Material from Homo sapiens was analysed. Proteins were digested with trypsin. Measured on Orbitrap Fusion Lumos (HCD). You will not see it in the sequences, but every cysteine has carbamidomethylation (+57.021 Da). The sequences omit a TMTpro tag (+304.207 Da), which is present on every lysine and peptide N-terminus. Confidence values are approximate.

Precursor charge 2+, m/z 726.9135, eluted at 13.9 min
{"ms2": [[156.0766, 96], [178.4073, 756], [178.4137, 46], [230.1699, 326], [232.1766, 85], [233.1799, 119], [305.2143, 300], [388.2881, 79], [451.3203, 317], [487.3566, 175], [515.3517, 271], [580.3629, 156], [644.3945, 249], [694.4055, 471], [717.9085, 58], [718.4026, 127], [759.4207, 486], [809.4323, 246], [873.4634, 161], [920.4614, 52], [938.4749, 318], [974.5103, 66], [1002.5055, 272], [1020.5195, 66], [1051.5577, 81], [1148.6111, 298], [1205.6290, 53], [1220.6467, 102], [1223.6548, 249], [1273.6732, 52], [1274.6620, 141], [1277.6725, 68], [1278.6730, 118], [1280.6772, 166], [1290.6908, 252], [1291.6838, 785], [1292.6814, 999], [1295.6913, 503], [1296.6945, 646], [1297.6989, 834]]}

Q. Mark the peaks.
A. y1 +K at 451.3203, y2 +E at 580.3629, y3 +N at 694.4055, y4 +D at 809.4323, y5 +E at 938.4749, y6 +I at 1051.5577, b2 +PI at 515.3517, b3 +E at 644.3945, b4 +D at 759.4207, b5 +N at 873.4634, b6 +E at 1002.5055, y5-H2O at 920.4614, a2 at 487.3566, a6 at 974.5103, prec-H2O++ at 717.9085, prec-NH3++ at 718.4026, cleaved tag at 305.2143

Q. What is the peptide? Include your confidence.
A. PIEDNEK
P(correct): 0.99

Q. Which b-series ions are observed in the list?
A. b2, b3, b4, b5 and b6.

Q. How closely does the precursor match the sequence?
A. Theory gives m/z 726.9131; the error is then +0.5 ppm.